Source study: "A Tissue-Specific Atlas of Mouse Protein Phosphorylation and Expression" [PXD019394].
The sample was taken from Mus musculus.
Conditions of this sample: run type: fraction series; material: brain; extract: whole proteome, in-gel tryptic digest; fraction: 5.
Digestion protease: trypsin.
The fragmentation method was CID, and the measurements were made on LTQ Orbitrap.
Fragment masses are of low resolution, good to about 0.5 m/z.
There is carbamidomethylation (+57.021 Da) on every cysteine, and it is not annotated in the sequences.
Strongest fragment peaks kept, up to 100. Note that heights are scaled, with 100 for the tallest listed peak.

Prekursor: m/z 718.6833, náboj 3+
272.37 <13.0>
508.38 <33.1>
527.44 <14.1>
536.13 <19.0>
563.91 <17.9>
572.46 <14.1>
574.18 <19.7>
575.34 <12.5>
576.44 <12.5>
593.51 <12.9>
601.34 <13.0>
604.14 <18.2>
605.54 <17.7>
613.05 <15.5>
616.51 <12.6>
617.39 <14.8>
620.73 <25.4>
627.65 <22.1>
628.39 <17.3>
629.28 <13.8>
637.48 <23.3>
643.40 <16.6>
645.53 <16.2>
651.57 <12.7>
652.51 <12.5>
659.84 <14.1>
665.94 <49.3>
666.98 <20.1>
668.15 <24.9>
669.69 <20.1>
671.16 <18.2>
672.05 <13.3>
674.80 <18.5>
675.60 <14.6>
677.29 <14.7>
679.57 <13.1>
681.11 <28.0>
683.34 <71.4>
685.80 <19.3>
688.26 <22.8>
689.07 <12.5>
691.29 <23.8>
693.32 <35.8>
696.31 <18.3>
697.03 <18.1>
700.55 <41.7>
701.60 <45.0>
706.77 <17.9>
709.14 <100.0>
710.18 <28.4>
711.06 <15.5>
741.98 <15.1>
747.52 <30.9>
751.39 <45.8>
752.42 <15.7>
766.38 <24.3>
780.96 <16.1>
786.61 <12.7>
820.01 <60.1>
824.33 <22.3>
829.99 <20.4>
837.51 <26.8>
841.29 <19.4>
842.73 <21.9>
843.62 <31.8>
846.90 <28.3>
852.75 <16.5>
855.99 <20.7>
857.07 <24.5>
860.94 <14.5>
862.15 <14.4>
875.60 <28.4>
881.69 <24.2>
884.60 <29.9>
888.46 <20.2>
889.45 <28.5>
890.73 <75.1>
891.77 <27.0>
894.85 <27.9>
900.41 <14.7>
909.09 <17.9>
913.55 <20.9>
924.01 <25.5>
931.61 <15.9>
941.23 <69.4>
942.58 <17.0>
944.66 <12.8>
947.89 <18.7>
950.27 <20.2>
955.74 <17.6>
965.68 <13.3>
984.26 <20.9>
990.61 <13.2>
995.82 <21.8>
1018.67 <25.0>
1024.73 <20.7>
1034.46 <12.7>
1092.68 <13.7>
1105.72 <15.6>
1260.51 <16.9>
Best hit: LCIEHVEEHGLDVDGIYR
Match probability: 0.99
PTMs: only the fixed ones
Precursor mass error: +3.2 ppm
Backbone bonds with an ion: 12 of 17
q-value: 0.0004
Protein match: Rho GTPase-activating protein 12 (Arhgap12, Q8C0D4)
Location: 667-684
Protein's organism: Mus musculus
Order taken from the database: L1-C2, E8-H9, G10-L11, D12-V13, G15-I16
What each peak is:
508.38: y_4
837.51: y_7
637.48: y_11^2
701.60: y_12^2
751.39: y_13^2
820.01: y_14^2
884.60: y_15^2
941.23: y_16^2
574.18: b_9^2
766.38: b_13^2
909.09: b_16^2
990.61: b_17^2
843.62: b_15-H2O^2